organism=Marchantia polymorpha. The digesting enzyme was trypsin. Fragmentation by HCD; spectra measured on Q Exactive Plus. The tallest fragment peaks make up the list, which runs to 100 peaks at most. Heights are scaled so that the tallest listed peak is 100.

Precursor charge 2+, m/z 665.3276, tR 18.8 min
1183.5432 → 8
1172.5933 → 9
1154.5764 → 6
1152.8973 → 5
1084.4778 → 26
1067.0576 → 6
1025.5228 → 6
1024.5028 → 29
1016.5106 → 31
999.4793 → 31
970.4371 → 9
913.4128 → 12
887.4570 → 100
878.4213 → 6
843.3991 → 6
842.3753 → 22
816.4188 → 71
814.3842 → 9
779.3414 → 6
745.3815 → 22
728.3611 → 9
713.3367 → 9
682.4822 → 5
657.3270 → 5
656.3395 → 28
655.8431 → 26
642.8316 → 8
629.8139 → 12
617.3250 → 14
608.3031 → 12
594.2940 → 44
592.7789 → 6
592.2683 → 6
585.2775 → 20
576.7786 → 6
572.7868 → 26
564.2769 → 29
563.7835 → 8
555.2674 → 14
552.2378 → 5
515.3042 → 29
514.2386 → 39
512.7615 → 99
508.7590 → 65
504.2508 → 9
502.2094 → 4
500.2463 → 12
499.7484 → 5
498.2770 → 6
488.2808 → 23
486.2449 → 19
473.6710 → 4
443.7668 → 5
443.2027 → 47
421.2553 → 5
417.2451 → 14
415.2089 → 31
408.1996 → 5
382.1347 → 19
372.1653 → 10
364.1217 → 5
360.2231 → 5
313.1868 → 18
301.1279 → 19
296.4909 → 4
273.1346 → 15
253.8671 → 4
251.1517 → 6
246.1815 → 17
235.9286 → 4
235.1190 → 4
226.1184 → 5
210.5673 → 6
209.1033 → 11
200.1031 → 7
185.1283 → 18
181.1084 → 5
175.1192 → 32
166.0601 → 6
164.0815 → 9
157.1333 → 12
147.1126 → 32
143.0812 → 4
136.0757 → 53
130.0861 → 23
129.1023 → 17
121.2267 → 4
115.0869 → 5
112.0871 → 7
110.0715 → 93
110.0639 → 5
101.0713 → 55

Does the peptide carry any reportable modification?
No reportable modification.

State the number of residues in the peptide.
Residues: 13.

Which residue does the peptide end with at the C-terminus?
Lysine, symbol K.

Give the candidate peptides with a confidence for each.
AAYHAAQEAGNVK [high]

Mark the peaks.
immonium Q at 101.07, immonium H at 110.07, a2+ at 115.09, y1-H2O+ at 129.10, y1-NH3+ at 130.09, immonium Y at 136.08, b2+ at 143.08, y1+ at 147.11, internal-HA-CO at 181.11, internal-AQ at 200.10, internal-HA at 209.10, y2+ at 246.18, internal-YH-CO at 273.13, internal-YH at 301.13, y3+ at 360.22, internal-AYH at 372.17, internal-HAAQ at 408.20, a4+ at 415.21, y4+ at 417.25, b4+ at 443.20, a5+ at 486.24, y5+ at 488.28, y10-NH3++ at 504.25, y10++ at 512.76, b5+ at 514.24, b6+ at 585.28, y11++ at 594.29, y6+ at 617.33, y12++ at 629.81, b7+ at 713.34, y7-NH3+ at 728.36, y7+ at 745.38, a8+ at 814.38, y8+ at 816.42, b8+ at 842.38, y9+ at 887.46, b9+ at 913.41, b10+ at 970.44, b11+ at 1084.48, b12+ at 1183.54

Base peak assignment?
Ion y9+ is the peak at m/z 887.4570: the last 9 residues (AAQEAGNVK), charge 1+.

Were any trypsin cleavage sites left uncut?
No missed cleavages.

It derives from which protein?
alpha-amylase (AXG93_868s1480, A0A176VK92), residues 400 to 412; the same sequence is also encoded elsewhere (other genes: 1).

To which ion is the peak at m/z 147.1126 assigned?
That peak, m/z 147.1126, is y1+: the last residue (K), charge 1+.